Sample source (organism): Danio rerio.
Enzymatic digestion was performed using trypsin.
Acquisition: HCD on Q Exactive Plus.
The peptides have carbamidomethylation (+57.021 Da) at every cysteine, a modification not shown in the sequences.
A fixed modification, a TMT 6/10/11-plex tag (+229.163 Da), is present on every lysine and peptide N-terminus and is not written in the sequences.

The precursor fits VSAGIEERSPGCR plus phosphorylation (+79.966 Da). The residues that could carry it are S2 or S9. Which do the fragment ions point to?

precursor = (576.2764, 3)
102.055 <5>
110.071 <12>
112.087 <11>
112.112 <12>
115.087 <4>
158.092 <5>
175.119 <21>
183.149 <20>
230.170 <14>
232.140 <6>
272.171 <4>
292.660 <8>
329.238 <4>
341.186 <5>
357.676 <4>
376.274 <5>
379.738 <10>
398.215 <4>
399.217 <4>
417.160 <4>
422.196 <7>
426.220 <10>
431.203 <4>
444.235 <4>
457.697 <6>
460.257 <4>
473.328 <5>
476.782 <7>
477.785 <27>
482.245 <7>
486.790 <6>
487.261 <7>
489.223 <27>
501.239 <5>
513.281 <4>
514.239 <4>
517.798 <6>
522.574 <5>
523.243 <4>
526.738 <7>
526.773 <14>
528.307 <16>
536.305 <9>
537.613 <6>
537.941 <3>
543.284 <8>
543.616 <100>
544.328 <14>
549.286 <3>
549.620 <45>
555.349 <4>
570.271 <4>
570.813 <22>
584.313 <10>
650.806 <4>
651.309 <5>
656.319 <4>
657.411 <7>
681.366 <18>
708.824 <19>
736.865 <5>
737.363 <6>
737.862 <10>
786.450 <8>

Position of the modification: S9. Written out: VSAGIEERS[Phospho]PGCR. Localization to S9 is in line with b8 2+ at 536.305, b4 at 544.328 and b6 at 786.450; localization to S2 is not.

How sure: confident, 99%
Fragment matches: 102.055 = immonium E; 112.087 = immonium R-NH3; 158.092 = y1-NH3; 175.119 = y1; 230.170 = cleaved tag; 329.238 = b1; 357.676 = y6-H3PO4 2+; 422.196 = y7-H3PO4 2+; 489.223 = y4; 536.305 = b8 2+; 543.616 = p-H3PO4 3+; 544.328 = b4; 570.271 = p-H2O 3+; 570.813 = b9-H3PO4 2+; 650.806 = y12-H3PO4 2+; 651.309 = y12-H3PO4 2+ iso1; 657.411 = b5; 786.450 = b6